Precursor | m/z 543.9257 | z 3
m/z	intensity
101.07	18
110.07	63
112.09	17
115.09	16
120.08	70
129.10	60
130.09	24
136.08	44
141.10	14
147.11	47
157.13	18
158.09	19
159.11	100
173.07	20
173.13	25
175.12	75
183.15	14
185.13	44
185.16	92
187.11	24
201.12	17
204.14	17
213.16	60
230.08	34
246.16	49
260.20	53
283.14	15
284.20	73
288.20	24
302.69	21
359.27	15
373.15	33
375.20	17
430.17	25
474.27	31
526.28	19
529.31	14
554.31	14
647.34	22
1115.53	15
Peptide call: SVDNVSSQQMHEIR
Estimated probability: 85%
Mods: none | Formula: C65H108N22O25S | Precursor mass error: -1.5 ppm | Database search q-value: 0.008 | Protein: Large ribosomal subunit protein uL10 (p0, Q96TJ5) | Position in protein: 29-42 | Taxon: Neurospora crassa | Observed mass: 1628.755 Da
Identified fragments: immonium Q at 101.07, immonium H at 110.07, immonium R-NH3 at 112.09, y1-NH3 at 158.09, a2 at 159.11, y1 at 175.12, b2 at 187.11, y2 at 288.20, y4 at 554.31, y9 at 1115.53

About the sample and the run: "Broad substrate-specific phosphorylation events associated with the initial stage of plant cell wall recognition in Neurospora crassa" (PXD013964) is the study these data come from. The specimen is from Neurospora crassa. Proteolysis was carried out with trypsin. The instrument was Q Exactive.